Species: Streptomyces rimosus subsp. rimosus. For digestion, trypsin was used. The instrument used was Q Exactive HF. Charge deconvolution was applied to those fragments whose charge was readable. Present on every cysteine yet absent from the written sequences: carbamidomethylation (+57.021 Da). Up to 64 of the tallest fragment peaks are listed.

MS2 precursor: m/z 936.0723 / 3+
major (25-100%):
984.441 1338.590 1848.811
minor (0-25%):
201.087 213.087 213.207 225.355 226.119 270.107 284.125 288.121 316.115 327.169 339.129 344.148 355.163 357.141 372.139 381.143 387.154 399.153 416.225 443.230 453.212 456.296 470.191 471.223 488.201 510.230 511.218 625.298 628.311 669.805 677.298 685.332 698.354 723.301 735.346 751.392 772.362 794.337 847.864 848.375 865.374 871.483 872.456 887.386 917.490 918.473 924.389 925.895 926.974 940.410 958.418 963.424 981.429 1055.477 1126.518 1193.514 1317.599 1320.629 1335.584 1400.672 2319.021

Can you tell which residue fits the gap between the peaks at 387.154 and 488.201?
Spacing 101.047 -> threonine (T), residue mass 101.048.

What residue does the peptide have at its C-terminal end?
Arginine, i.e. R.

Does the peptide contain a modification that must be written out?
No, nothing to report.

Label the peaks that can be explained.
y4 416.23
y6 +PD 628.31
y7 +G 685.33
y8 +S 772.36
y10 +PD 984.44
y12 +AA 1126.52
y14 +PD 1338.59
y14++ 669.81
y18++ 847.86
y20 +PG 1848.81
y26 2319.02
b2 +AE 201.09
b3 +D 316.12
b4 +A 387.15
b5 +T 488.20
b10 887.39
b11 +A 958.42
b12 +P 1055.48
b5-H2O 470.19
b11-H2O 940.41
b16-H2O 1335.58
a3 288.12
internal DP 213.09
internal APG 226.12
internal GPD 270.11
internal PDA 284.13
internal ATPG 327.17
internal PDAA 355.16
internal PGSD 357.14
internal DPDA 399.15
internal PGTGSA 471.22
internal PGPGSD 511.22

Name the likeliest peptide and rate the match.
AEDATPGTGSAPGPGSDPDAAPDSGPDSGPR, almost certain

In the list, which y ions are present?
y4, y6, y7, y8, y10, y12, y14, y18, y20 and y26.

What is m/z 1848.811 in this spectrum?
m/z 1848.811 is y20: the last 20 residues (PGPGSDPDAAPDSGPDSGPR), charge 1+.

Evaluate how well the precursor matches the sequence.
m/z calculated: 936.0727. Resulting error: -0.4 ppm.